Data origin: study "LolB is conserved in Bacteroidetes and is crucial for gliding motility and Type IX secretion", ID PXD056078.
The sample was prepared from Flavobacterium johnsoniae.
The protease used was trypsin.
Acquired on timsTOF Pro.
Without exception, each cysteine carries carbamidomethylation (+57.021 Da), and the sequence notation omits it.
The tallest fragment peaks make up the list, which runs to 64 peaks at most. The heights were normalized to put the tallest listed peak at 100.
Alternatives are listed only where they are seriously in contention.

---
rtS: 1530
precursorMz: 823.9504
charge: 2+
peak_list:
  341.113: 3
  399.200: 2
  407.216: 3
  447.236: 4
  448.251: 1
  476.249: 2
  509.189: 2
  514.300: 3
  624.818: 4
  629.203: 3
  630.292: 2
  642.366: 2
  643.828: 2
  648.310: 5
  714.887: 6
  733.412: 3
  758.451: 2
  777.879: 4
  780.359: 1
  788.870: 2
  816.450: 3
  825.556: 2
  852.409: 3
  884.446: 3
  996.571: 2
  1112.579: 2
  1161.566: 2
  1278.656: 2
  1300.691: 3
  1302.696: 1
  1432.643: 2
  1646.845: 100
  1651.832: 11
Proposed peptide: AFKENGIEVGDIAKR
How sure: 0.90
Explained intensity: 8%
Bond coverage: 4 of 14
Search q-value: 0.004
Protein match: Glycine dehydrogenase (decarboxylating) (gcvP, A5FMT0)
Measured neutral mass: 1645.886 Da
Labelled peaks:
476.249 b4
630.292 b6-NH3
642.366 y6-NH3
714.887 y13²⁺
758.451 y7
1300.691 y12